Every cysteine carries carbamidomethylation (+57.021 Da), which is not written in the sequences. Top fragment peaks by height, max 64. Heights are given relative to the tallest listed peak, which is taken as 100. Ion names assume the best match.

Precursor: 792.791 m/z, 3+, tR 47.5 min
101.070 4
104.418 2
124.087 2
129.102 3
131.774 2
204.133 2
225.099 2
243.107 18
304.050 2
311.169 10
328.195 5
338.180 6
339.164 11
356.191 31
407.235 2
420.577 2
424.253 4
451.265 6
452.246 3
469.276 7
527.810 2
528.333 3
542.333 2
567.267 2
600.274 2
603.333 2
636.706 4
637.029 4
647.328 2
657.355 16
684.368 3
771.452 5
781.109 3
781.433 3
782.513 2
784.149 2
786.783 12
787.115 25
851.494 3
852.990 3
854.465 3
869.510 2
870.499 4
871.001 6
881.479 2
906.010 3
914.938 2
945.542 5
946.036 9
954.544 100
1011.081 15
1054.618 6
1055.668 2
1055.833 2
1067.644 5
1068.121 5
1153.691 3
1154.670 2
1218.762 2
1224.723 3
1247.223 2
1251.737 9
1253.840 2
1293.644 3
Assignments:
101.070  a1
129.102  y1-18
204.133  y2
225.099  b2-18
243.107  b2
328.195  a3
338.180  b3-18
339.164  b3-17
356.191  b3
451.265  b4-18
452.246  b4-17
469.276  b4
527.810  y10^2+
603.333  b13-18^2+
657.355  y6
786.783  precursor-18^3+
787.115  precursor-17^3+
851.494  y8-18
869.510  y8
870.499  y18^2+
871.001  y18^2+ iso1
906.010  y19^2+
945.542  y20-18^2+
946.036  y20-17^2+
954.544  y20^2+
1011.081  y21^2+
1054.618  y10
1067.644  y22^2+
1153.691  y11
1224.723  y12
Peptide: QNIIPASTGAAKAVGKVIPELNGK (0.90)
Formula: C105H182N30O32

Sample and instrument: organism=Homo sapiens. The spectra were recorded with HCD fragmentation.